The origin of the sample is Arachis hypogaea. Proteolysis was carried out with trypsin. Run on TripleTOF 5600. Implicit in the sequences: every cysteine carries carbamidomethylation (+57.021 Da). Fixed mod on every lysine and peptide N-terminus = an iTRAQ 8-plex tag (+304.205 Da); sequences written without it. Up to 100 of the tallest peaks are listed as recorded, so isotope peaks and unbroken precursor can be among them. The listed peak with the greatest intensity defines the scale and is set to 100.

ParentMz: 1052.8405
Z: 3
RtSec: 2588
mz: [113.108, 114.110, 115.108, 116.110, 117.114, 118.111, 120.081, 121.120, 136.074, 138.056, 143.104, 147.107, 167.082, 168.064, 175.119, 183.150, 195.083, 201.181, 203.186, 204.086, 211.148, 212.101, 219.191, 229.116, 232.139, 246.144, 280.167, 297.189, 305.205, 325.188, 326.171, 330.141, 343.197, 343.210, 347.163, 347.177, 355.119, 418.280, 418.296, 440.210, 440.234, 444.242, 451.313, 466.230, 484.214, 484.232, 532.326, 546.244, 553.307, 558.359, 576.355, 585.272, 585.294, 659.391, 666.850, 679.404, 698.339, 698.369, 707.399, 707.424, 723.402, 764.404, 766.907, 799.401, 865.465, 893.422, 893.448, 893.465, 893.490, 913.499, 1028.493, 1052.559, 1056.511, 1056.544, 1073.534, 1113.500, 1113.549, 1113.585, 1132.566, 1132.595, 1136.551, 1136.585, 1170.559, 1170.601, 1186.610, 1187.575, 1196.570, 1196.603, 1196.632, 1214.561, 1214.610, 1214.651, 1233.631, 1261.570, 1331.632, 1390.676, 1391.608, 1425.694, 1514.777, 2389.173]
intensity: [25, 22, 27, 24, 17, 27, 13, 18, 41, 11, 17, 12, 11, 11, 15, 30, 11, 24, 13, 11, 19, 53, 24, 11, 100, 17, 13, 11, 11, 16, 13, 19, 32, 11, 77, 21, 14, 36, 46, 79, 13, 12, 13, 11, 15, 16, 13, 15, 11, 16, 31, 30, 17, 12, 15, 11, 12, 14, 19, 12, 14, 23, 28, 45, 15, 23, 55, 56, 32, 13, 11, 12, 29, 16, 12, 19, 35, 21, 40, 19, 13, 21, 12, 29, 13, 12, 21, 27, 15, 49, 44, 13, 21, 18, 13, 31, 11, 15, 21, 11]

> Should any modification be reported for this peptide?
Yes. Modification entry: deamidation on N24.

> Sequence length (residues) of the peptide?
Length: 26 residues.

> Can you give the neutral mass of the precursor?
Neutral mass = 3 × (m/z − 1.00728) = 3155.500 Da.

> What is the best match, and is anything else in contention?
LGTMGEYGTPNIDIEEGYITITHN(+0.98)GR
Chance of being right: 99%
Next best: none close

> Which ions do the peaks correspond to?
y2 232.139, int PNID 440.210, y3 347.163, b6 893.465, b1 418.296, y7 799.401, b9 1214.610, imm Y 136.074, y10 1132.566, b8 1113.549, b3 576.355, y12 1390.676, y5 585.272, reporter 115.108, b9-H2O 1196.603, reporter 118.111, reporter 113.108, reporter 116.110, reporter 114.110, y3-NH3 330.141, b4 707.399, reporter 121.120, reporter 117.114, b3-H2O 558.359, int PNI 325.188, b7 1056.544, y4 484.232, y1 175.119, b11 1425.694, y6 698.369, a9 1186.610, a4 679.404

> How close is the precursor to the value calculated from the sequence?
The error is -12.4 ppm relative to the theoretical m/z of 1052.8535.

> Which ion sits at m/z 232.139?
Peak m/z 232.139 -> y2: the last 2 residues (GR), charge 1+.

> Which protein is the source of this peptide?
UDP-sulfoquinovose synthase (SQD1, H9L6X4), residues 225 to 250; number of other genes with the same peptide: 1.